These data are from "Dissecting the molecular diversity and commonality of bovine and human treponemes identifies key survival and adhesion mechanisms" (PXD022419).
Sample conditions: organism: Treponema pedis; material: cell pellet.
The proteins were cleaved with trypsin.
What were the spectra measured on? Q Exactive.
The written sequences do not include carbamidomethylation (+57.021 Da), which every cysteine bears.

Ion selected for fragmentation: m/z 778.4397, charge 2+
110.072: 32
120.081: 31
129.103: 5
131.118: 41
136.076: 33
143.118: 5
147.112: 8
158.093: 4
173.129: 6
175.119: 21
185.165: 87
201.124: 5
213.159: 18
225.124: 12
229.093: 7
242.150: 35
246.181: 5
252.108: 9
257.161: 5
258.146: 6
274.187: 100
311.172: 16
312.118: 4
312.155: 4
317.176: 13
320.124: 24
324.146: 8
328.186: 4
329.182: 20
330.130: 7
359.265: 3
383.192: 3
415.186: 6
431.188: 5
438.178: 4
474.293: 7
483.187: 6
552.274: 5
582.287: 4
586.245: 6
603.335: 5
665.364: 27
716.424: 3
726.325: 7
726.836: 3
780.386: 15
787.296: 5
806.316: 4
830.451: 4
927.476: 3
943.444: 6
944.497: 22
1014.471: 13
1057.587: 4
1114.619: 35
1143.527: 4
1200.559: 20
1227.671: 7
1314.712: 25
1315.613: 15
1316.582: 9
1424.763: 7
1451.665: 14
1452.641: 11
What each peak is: 147.112 = y1; 246.181 = y2; 359.265 = y3; 474.293 = y4; 603.335 = y5; 716.424 = y6; 830.451 = y7; 944.497 = y8; 1057.587 = y9; 1114.619 = y10; 1314.712 = y12; 242.150 = b2; 329.182 = b3; 129.103 = y1-18; 927.476 = y8-17; 1424.763 = y13-18; 225.124 = b2-17; 311.172 = b3-18; 312.155 = b3-17; 258.146 = SLG internal; 328.186 = DIV internal
Peptide: LQSLGINNLEDIVK
Chance of being right: 0.99
Formula: C68H118N18O23
Theoretical neutral mass: 1554.8617 Da
Share of listed intensity explained: 26%
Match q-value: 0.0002
From protein: Dentilisin component prcA like protein (prcA, S5ZVT0)